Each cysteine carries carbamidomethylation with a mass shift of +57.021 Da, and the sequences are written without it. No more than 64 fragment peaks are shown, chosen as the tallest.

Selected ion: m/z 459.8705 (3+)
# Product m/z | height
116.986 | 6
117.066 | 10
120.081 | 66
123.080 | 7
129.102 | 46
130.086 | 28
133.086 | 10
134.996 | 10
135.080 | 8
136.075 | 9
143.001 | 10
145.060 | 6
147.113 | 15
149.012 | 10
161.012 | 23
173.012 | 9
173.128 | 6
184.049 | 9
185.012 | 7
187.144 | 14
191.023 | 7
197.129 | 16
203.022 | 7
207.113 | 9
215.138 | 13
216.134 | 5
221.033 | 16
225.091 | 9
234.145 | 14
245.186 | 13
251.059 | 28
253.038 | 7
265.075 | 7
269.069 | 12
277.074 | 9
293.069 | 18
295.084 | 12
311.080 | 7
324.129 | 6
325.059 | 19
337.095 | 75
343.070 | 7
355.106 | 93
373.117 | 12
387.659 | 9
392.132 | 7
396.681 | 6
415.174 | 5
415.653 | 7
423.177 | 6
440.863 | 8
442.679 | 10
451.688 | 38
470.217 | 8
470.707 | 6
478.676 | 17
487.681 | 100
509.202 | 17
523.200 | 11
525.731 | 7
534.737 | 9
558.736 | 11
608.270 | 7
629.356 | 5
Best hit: GSFEFPVGDAVSK, carrying a calcium ion in place of two protons (+37.947 Da) at an undetermined site (possible)
Observed mass: 1376.590 Da
Interpreted peaks: {"117.066": "a2", "120.081": "imm F", "129.102": "y1-H2O", "130.086": "y1-NH3", "145.060": "b2", "147.113": "y1", "216.134": "y2-H2O", "234.145": "y2", "396.681": "y8-H2O 2+", "440.863": "y12 3+", "470.217": "y9-H2O 2+", "470.707": "y9-NH3 2+", "534.737": "y10-H2O 2+", "608.270": "y11-H2O 2+"}

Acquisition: The study covers Mycobacterium tuberculosis and Homo sapiens. Sample details: material: blood plasma; extract: FASP tryptic digest. Protease for the digest: trypsin. Tandem mass spectra were obtained on Q Exactive by means of HCD fragmentation.